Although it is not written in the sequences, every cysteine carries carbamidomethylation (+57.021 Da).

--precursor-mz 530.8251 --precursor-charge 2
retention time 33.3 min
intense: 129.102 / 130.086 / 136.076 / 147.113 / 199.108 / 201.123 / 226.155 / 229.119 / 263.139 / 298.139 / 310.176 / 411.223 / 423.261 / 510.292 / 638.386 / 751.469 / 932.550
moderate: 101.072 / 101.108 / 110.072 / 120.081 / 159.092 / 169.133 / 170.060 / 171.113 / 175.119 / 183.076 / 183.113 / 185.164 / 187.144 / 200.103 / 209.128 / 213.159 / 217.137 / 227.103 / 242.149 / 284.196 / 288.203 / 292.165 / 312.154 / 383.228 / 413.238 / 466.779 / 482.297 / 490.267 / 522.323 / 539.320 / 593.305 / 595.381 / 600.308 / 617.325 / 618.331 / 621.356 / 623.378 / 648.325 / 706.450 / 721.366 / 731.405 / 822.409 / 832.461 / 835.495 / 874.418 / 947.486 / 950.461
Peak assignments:
147.113,y(1) +K
310.176,y(2) +Y
423.261,y(3) +L
522.323,y(4) +V
706.450,y(6) +AL
835.495,y(7) +E
932.550,y(8) +P
466.779,y(8)^2
226.155,b(2) +KP
539.320,b(5) +EAL
638.386,b(6) +V
751.469,b(7) +L
129.102,y(1)-18
130.086,y(1)-17
292.165,y(2)-18
209.128,b(2)-17
621.356,b(6)-17
101.108,a(1)
185.164,int LV-28
199.108,int PE-28
213.159,int LV
227.103,int PE
284.196,int ALV
298.139,int PEA
411.223,int PEAL
413.238,int EALV
510.292,int PEALV
623.378,int PEALVL
136.076,Y immonium
Candidate: KPEALVLYK
Confidence: confident, 99%
Precursor error: +2.7 ppm
Cleavages seen: 7 of 8
Protein: Uncharacterized protein (CHLRE_12g495250v5, A0A2K3D212)
Residues: 690-698
Taxon: Chlamydomonas reinhardtii

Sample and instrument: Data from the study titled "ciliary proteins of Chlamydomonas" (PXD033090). The sample material stems from Chlamydomonas reinhardtii. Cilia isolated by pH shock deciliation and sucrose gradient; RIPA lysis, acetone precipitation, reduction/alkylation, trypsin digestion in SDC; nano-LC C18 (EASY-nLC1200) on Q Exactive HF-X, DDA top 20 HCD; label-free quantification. The digest was prepared with trypsin. Frag. method: HCD.